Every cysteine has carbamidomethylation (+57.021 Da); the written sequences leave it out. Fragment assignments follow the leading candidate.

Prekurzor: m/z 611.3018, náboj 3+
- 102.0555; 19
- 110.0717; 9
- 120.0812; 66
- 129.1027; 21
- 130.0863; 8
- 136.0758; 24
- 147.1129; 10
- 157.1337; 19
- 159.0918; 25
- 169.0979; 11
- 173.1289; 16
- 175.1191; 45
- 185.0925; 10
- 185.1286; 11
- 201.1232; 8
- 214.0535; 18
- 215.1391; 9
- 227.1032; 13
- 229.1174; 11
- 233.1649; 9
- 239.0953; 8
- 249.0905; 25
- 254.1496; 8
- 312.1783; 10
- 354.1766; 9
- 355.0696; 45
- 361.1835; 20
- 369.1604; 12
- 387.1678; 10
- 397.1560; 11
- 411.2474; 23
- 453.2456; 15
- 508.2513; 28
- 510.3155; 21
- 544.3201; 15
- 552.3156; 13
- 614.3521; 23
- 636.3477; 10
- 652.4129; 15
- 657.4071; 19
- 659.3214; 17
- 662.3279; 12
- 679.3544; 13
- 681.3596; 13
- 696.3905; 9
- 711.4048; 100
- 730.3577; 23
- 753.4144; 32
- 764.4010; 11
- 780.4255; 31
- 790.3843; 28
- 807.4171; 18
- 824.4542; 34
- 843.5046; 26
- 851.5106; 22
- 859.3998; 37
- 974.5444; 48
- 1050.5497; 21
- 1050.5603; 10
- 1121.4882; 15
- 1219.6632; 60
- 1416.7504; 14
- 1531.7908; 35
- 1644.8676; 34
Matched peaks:
mz,ion
147.1129,y(1) +K
614.3521,y(6)
711.4048,y(7) +P
659.3214,b(5)
730.3577,b(6) +A
859.3998,b(7) +E
1121.4882,b(9) +FD
129.1027,y(1)-18
130.0863,y(1)-17
201.1232,y(2)-17
102.0555,E immonium
120.0812,F immonium
Best hit: MREELAEFDPPLDAAK 90%
Modifications: none
Elemental formula: C80H126N20O27S
Monoisotopic mass: 1830.8822 Da
Precursor error: +0.7 ppm
Explained intensity: 26%
Neutral mass: 1830.884 Da
Order taken from the database: M1-L5, F8-D9, P11-A15

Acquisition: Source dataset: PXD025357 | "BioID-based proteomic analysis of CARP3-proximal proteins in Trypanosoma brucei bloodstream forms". Sample from Trypanosoma brucei. Experimental condition: material: cells; time: bloodstream form. Proteins were subjected to digestion with trypsin. Measured on Q Exactive. These are deconvoluted peaks, so an ion of higher charge, the precursor included, can appear at its 1+ m/z.